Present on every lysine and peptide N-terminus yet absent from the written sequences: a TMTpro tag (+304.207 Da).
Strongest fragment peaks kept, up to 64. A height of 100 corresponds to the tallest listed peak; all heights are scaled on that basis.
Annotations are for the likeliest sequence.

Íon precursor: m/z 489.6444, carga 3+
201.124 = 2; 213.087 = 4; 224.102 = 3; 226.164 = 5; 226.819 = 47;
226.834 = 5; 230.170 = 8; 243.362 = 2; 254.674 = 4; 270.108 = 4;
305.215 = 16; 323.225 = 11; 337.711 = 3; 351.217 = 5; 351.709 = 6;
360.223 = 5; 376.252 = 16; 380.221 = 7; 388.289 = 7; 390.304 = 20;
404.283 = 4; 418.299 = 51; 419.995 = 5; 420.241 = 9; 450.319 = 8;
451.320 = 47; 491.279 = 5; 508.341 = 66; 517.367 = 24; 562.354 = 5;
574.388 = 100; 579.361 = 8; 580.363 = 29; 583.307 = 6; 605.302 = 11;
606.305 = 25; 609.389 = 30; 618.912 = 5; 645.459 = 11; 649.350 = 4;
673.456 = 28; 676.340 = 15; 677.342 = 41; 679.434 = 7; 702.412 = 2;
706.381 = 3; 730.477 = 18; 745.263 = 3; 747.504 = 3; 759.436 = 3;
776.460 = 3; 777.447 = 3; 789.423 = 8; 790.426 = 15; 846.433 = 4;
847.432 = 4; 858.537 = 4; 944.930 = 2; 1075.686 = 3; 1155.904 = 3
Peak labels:
mz,ion
451.32,y1
226.16,y1^2
508.34,y2
254.67,y2^2
609.39,y3
418.30,b1
517.37,b2
574.39,b3
673.46,b4
730.48,b5
858.54,b6
360.22,y4-H2O^2
776.46,y5-H2O
777.45,y5-NH3
390.30,a1
645.46,a4
305.22,cleaved tag
Best hit: IVGVGQTGK
Confidence: very high, 99%
Theoretical neutral mass: 1465.9114 Da
Bond coverage: 8 of 8
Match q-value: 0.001
Precursor neutral mass: 1465.911 Da
Order not shown by the fragments: none

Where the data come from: The protein sample was treated with trypsin for digestion. MS/MS acquired on Orbitrap Fusion Lumos.